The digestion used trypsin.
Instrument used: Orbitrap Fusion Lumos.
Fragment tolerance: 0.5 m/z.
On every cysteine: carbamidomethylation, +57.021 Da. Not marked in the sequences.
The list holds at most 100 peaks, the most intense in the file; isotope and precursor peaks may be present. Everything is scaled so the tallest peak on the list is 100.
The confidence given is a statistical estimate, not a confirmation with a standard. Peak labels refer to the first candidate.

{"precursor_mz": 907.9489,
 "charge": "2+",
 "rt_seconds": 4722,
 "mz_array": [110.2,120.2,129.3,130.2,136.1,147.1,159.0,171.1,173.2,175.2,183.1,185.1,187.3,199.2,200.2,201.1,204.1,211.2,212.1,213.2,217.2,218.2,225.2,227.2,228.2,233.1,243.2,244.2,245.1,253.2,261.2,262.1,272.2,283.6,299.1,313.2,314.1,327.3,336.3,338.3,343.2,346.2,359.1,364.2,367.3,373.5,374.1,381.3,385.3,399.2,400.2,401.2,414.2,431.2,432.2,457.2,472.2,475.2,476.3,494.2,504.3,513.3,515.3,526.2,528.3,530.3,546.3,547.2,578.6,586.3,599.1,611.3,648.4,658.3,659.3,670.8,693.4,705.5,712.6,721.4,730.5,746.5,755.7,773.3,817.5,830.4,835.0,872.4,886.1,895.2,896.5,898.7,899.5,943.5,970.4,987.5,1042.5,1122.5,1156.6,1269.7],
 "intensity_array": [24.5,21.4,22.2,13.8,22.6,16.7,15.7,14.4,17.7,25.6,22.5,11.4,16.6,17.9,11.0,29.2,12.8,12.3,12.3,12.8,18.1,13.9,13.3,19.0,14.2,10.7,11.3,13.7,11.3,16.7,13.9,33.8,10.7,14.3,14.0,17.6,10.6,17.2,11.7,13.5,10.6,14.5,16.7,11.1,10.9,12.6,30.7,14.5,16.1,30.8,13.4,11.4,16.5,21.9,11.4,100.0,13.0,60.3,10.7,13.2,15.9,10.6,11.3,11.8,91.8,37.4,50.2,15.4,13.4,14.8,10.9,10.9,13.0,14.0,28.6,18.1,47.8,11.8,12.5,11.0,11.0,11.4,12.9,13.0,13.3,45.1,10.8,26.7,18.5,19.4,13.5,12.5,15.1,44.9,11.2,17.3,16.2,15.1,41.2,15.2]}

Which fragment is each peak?
457.2  b4-H2O
528.3  b5-H2O
475.2  b4
546.3  b5
693.4  y5
830.4  y6
943.5  y7
1156.6  y9
530.3  y4
262.1  y2
399.2  y3
374.1  b3
659.3  b6
872.4  b8
136.1  imm(Y)
670.8  y11²⁺
147.1  y1
1042.5  y8
547.2  b5 iso1
1269.7  y10
346.2  a3
472.2  y7²⁺
721.4  y12²⁺
476.3  b4 iso1

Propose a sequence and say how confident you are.
(-17.03)-QYVTALNVIHYMHDK
Est. probability: 99%
Competing matches: n/a

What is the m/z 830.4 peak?
For m/z 830.4, the assignment is y6: the last 6 residues (HYMHDK), charge 1+.

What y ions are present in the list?
y1, y2, y3, y4, y5, y6, y7, y8, y9, y10, y11 and y12.

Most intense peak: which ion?
The annotation at m/z 457.2 is b4-H2O, which stands for the first 4 residues (QYVT), charge 1+ after loss of water.

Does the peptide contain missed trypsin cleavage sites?
Zero missed sites.